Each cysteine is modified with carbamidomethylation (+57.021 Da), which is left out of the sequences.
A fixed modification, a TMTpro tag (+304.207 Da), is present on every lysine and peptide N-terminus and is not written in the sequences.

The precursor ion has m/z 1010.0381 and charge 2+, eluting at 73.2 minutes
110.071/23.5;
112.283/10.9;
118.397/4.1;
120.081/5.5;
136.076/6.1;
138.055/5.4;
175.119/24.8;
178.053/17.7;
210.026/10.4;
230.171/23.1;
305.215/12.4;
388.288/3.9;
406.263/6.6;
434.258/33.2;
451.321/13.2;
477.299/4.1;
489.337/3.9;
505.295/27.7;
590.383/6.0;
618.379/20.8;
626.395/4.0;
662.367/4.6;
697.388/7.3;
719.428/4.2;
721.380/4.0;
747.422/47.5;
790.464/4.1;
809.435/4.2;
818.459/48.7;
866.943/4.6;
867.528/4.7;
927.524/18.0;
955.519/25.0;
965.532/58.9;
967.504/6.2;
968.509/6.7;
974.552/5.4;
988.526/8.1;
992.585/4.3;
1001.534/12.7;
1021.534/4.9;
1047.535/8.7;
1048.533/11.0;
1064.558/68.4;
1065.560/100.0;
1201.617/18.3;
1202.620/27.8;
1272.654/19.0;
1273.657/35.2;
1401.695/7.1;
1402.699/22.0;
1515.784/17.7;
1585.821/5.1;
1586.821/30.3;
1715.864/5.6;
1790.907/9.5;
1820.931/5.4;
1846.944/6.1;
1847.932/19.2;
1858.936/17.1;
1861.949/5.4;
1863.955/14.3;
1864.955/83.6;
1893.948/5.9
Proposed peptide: EALEAHPGTFTLCIR (confident, 99%)
Theoretical neutral mass: 2018.0580 Da; Share of listed intensity explained: 43%; Backbone bonds with an ion: 10 of 14; Source protein: 2-acylglycerol O-acyltransferase 1 (Mogat1, Q91ZV4); Position in protein: 191-205; Measured neutral mass: 2018.062 Da; Order taken from the database: G8-T9, T11-I14
Labelled peaks:
110.071/23.5 [H immonium];
112.283/10.9 [unknown];
118.397/4.1 [unknown];
120.081/5.5 [F immonium];
136.076/6.1 [unknown];
138.055/5.4 [unknown];
175.119/24.8 [y1+];
178.053/17.7 [unknown];
210.026/10.4 [unknown];
230.171/23.1 [unknown];
305.215/12.4 [intact tag];
388.288/3.9 [unknown];
406.263/6.6 [a1+];
434.258/33.2 [b1+];
451.321/13.2 [unknown];
477.299/4.1 [a2+];
489.337/3.9 [unknown];
505.295/27.7 [b2+];
590.383/6.0 [a3+];
618.379/20.8 [b3+];
626.395/4.0 [unknown];
662.367/4.6 [y5+];
697.388/7.3 [unknown];
719.428/4.2 [a4+];
721.380/4.0 [unknown];
747.422/47.5 [b4+];
790.464/4.1 [a5+];
809.435/4.2 [y6+];
818.459/48.7 [b5+];
866.943/4.6 [unknown];
867.528/4.7 [unknown];
927.524/18.0 [a6+];
955.519/25.0 [b6+];
965.532/58.9 [unknown];
967.504/6.2 [y8+];
968.509/6.7 [y8+ iso1];
974.552/5.4 [unknown];
988.526/8.1 [unknown];
992.585/4.3 [unknown];
1001.534/12.7 [unknown];
1021.534/4.9 [unknown];
1047.535/8.7 [y9-NH3+];
1048.533/11.0 [y9-NH3+ iso1];
1064.558/68.4 [y9+];
1065.560/100.0 [unknown];
1201.617/18.3 [y10+];
1202.620/27.8 [unknown];
1272.654/19.0 [y11+];
1273.657/35.2 [unknown];
1401.695/7.1 [y12+];
1402.699/22.0 [unknown];
1515.784/17.7 [unknown];
1585.821/5.1 [y14+];
1586.821/30.3 [unknown];
1715.864/5.6 [unknown];
1790.907/9.5 [unknown];
1820.931/5.4 [unknown];
1846.944/6.1 [unknown];
1847.932/19.2 [unknown];
1858.936/17.1 [unknown];
1861.949/5.4 [unknown];
1863.955/14.3 [unknown];
1864.955/83.6 [unknown];
1893.948/5.9 [unknown]

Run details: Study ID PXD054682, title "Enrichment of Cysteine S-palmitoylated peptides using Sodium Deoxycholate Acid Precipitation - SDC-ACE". Organisms in this study: Acyrthosiphon pisum and Mus musculus. Recorded for this sample: material: tissue membrane protein fraction (pooled TMT mix of six tissues); tmt channels: kidney, heart, brain, liver, brown adipose tissue, white adipose tissue (2 replicates each), tissue mixture; extract: SDC-ACE enriched de-palmitoylated peptides; method: TMTpro labelling, high pH RP fractionation, Orbitrap Exploris 480, HCD; fraction: high pH fraction 04. The peptides result from digestion with trypsin. Fragmentation technique: HCD.